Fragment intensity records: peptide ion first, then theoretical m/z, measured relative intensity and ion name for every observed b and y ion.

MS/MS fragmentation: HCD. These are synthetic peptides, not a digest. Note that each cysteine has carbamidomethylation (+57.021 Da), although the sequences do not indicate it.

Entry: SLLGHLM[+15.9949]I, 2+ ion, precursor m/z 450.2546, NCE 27
BEGIN PEAKS
132.102, 7 y(1)
201.123, 43 b(2)
279.137, 3 y(2)
311.190, 1 b(6)++
314.207, 2 b(3)
350.197, 5 y(6)++
384.707, 3 b(7)++
392.221, 8 y(3)
406.739, 3 y(7)++
508.288, 2 b(5)
529.280, 10 y(4)
586.302, 32 y(5)
621.372, 3 b(6)
699.386, 100 y(6)
768.407, 8 b(7)
812.470, 2 y(7)
END PEAKS

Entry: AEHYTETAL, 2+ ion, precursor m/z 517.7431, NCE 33
BEGIN PEAKS
132.102, 100 y(1)
201.087, 2 b(2)
203.139, 39 y(2)
301.632, 1 b(5)++
304.187, 2 y(3)
338.146, 62 b(3)
366.153, 4 b(6)++
416.677, 5 b(7)++
452.196, 1 b(8)++
501.209, 36 b(4)
602.257, 25 b(5)
731.299, 25 b(6)
832.347, 23 b(7)
903.384, 10 b(8)
END PEAKS

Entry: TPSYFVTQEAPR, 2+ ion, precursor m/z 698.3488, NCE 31
BEGIN PEAKS
175.119, 6 y(1)
199.108, 41 b(2)
272.172, 19 y(2)
286.140, 23 b(3)
343.209, 25 y(3)
351.182, 1 y(6)++
400.717, 1 y(7)++
449.203, 13 b(4)
472.251, 13 y(4)
474.251, 1 y(8)++
555.783, 1 y(9)++
596.271, 9 b(5)
599.299, 1 y(10)++
600.310, 20 y(5)
647.825, 21 y(11)++
695.340, 4 b(6)
701.358, 92 y(6)
796.388, 1 b(7)
800.426, 80 y(7)
924.446, 1 b(8)
947.495, 100 y(8)
1053.489, 1 b(9)
1110.558, 41 y(9)
1124.526, 1 b(10)
1197.590, 58 y(10)
1294.643, 3 y(11)
END PEAKS

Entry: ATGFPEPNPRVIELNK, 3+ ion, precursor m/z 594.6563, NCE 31
BEGIN PEAKS
147.113, 10 y(1)
173.092, 12 b(2)
230.114, 4 b(3)
261.156, 4 y(2)
374.240, 2 y(3)
377.182, 3 b(4)
503.282, 1 y(4)
590.346, 48 y(10)++
654.867, 5 y(11)++
703.394, 100 y(12)++
704.865, 1 b(13)++
776.928, 4 y(13)++
805.438, 18 y(14)++
968.589, 3 y(8)
1179.684, 12 y(10)
END PEAKS